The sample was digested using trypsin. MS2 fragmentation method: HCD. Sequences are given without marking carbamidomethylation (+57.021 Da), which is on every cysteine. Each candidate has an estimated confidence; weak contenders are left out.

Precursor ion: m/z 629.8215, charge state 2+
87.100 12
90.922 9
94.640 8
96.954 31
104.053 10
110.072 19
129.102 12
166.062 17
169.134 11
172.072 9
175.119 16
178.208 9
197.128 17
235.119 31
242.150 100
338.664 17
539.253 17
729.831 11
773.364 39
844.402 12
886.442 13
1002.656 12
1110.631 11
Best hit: GALMLPHYNSR
Posterior probability: 0.99
Mods: none | Chemical formula: C55H87N17O15S | Error: -0.3 ppm | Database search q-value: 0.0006 | Peptide ends: one end was not made by the enzyme | Stretches of unproven order: G1-L3, Y8-S10
Explained peaks: 104.05 is imm M, 110.07 is imm H, 175.12 is y1, 235.12 is int PH, 242.15 is b3, 338.66 is y5²⁺, 539.25 is y4, 773.36 is y6, 886.44 is y7